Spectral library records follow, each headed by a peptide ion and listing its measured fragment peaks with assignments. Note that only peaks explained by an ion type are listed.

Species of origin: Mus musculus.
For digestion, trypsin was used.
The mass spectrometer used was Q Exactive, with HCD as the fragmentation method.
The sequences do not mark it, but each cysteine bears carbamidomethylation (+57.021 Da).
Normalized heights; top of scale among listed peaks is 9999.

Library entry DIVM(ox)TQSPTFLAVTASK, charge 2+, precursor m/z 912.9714
129.10 = 1904 [y1-H2O]
147.11 = 2328 [y1]
201.12 = 6788 [a2]
229.12 = 7661 [b2]
234.14 = 1844 [y2]
305.18 = 1939 [y3]
328.19 = 5582 [b3]
377.15 = 1826 [M(ox)TQ internal]
406.23 = 6242 [y4]
505.30 = 1822 [y5]
530.30 = 2234 [PTFLA internal]
558.26 = 1853 [b5-H2O]
576.33 = 2898 [y6]
689.42 = 3868 [y7]
1034.59 = 9999 [y10]
1121.62 = 6471 [y11]
1249.67 = 2944 [y12]
1350.73 = 5003 [y13]
Reliability: 0.99

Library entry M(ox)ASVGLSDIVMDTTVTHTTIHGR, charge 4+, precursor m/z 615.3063
175.12 = 7130 [y1]
187.11 = 2394 [SV internal]
191.08 = 2127 [a2]
369.20 = 4174 [y3]
461.74 = 4090 [y8(2+)]
612.33 = 6400 [y11(2+)]
660.83 = 4036 [y12-H2O(2+)]
669.84 = 6384 [y12(2+)]
684.37 = 9999 [y6]
735.36 = 7130 [y13(2+)]
777.34 = 6069 [b8]
784.89 = 4864 [y14(2+)]
821.43 = 5873 [y7]
922.48 = 9807 [y8]
1021.55 = 3946 [y9]
1122.60 = 2809 [y10]
Reliability: 0.99

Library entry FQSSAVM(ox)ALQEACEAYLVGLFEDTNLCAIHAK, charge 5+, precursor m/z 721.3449
249.12 = 2549 [FE-CO internal]
249.16 = 1849 [YL-CO internal]
258.11 = 2307 [QE internal]
259.11 = 1977 [b2-NH3]
262.08 = 1149 [CE-CO internal]
270.18 = 2602 [LVG internal]
276.13 = 4956 [b2]
277.12 = 3266 [FE internal]
277.15 = 1880 [YL internal]
290.08 = 4350 [CE internal]
318.18 = 1511 [GLF internal]
329.15 = 1896 [QEA internal]
345.18 = 1128 [SSAV internal]
348.19 = 1102 [AYL internal]
355.21 = 9999 [y3]
361.12 = 7651 [EAC internal]
392.14 = 1618 [FED internal]
432.15 = 1290 [ACEA internal]
468.29 = 3161 [y4]
521.24 = 2214 [b5]
539.33 = 4155 [y5]
571.78 = 1432 [y10(2+)]
602.29 = 1495 [b6-H2O]
620.30 = 5331 [b6]
636.31 = 1379 [y11(2+)]
699.36 = 8285 [y6]
709.84 = 6640 [y12(2+)]
766.38 = 1460 [y13(2+)]
767.34 = 3271 [b7]
786.39 = 1420 [y14-NH3(2+)]
794.89 = 8193 [y14(2+)]
812.44 = 4160 [y7]
820.36 = 2457 [b8-H2O]
838.37 = 5317 [b8]
844.43 = 4018 [y15(2+)]
844.93 = 4973 [y15(2+) iso1]
900.97 = 1686 [y16(2+)]
926.49 = 4138 [y8]
933.44 = 1544 [b9-H2O]
951.46 = 2900 [b9]
1027.53 = 5966 [y9]
1079.52 = 1787 [b10]
1142.56 = 8940 [y10]
1208.56 = 1208 [b11]
1271.61 = 6908 [y11]
1279.60 = 2208 [b12]
1418.67 = 6122 [y12]
1588.77 = 3449 [y14]
Reliability: 0.99

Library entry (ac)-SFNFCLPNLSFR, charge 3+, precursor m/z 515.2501
120.08 = 4682 [imm(F)]
133.04 = 973 [imm(C(cam))]
158.09 = 613 [y1-NH3]
175.12 = 2871 [y1]
184.11 = 574 [PN-CO internal]
212.10 = 2412 [PN internal]
234.12 = 777 [FN-CO internal]
249.12 = 795 [a2]
259.11 = 2812 [b2-H2O]
262.12 = 1148 [FN internal]
305.16 = 847 [y2-NH3]
322.19 = 1056 [y2]
325.19 = 1039 [LPN internal]
358.69 = 589 [y6-NH3(2+)]
367.20 = 1245 [y6(2+)]
373.15 = 9999 [b3-H2O]
392.19 = 793 [y3-NH3]
409.22 = 2529 [y3]
422.15 = 501 [NFC internal]
520.22 = 3083 [b4-H2O]
522.30 = 2243 [y4]
619.32 = 1067 [y5-NH3]
636.34 = 3432 [y5]
715.39 = 628 [y6-H2O]
716.37 = 1659 [y6-NH3]
733.40 = 9384 [y6]
846.48 = 721 [y7]
1006.50 = 658 [y8]
Reliability: 0.99